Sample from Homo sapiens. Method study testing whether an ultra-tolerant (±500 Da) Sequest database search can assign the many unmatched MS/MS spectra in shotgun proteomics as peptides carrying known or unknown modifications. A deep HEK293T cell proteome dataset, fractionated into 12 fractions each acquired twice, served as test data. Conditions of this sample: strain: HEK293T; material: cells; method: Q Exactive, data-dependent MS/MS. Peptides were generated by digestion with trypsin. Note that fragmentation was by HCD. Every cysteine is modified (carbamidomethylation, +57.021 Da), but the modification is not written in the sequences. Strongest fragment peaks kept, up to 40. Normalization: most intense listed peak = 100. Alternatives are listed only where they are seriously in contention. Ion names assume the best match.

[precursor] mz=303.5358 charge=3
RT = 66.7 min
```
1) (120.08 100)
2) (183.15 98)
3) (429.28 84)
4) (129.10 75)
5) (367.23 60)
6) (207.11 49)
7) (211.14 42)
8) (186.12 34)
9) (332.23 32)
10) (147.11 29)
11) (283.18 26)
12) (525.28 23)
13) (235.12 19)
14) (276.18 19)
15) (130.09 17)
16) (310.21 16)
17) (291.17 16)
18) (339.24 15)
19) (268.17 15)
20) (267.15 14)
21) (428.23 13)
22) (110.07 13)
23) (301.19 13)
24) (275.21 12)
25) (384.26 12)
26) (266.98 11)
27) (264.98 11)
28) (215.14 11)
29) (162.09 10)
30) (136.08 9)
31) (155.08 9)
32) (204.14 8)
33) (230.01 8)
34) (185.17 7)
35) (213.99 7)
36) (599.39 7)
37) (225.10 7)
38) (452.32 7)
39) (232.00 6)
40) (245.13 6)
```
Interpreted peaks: 129.10 [y1-H2O] | 130.09 [y1-NH3] | 147.11 [y1] | 155.08 [int(PG)] | 183.15 [a2] | 186.12 [int(GK)] | 211.14 [b2] | 215.14 [y4^2+] | 268.17 [int(GIP)] | 275.21 [y2] | 283.18 [int(PGK)] | 310.21 [b3] | 332.23 [y3] | 339.24 [a4] | 367.23 [b4] | 429.28 [y4] | 599.39 [y6]
Candidate sequences:
1. PIVGIPGKK	secure
Molecular formula: C43H77N11O10
Monoisotopic mass: 907.5855 Da
Mass error: +0.1 ppm
Taxon: Homo sapiens
Neutral mass: 907.586 Da